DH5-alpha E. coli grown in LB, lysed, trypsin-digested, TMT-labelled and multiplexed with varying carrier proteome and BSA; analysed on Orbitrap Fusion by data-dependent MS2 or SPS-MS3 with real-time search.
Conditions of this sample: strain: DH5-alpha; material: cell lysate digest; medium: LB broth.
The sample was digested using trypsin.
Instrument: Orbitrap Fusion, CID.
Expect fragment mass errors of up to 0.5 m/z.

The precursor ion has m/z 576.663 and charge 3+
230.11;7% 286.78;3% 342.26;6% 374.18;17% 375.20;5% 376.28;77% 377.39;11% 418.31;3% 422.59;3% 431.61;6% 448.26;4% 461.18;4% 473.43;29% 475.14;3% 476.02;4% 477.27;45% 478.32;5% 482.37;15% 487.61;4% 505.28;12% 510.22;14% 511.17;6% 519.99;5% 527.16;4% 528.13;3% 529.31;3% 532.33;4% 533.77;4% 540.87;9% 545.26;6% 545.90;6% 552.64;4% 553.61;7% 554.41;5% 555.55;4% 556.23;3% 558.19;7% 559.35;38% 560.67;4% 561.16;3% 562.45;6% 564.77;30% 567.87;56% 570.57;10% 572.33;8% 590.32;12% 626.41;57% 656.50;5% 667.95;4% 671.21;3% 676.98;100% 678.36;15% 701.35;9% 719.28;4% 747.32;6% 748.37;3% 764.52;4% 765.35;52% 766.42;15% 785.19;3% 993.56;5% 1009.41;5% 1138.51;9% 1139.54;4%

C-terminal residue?
Lysine, i.e. K.

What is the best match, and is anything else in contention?
* [TMT6plex]-ATEFSPFELTK[TMT6plex] - confident

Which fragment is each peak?
* 376.28 = y1+
* 477.27 = y2+
* 590.32 = y3+
* 482.37 = y6++
* 678.36 = b4+
* 765.35 = b5+
* 1009.41 = b7+
* 505.28 = b7++
* 1138.51 = b8+
* 626.41 = b9++
* 676.98 = b10++
* 572.33 = y3-H2O+
* 701.35 = y4-H2O+
* 473.43 = y6-H2O++
* 747.32 = b5-H2O+
* 374.18 = a2+ or b5-H2O++
* 570.57 = precursor-H2O+++
* 377.39 = y1+ iso1
* 478.32 = y2+ iso1
* 748.37 = b5-H2O+ iso1
* 766.42 = b5+ iso1
* 1139.54 = b8+ iso1

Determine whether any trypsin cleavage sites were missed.
It has none.

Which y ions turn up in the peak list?
y1, y2, y3 and y6.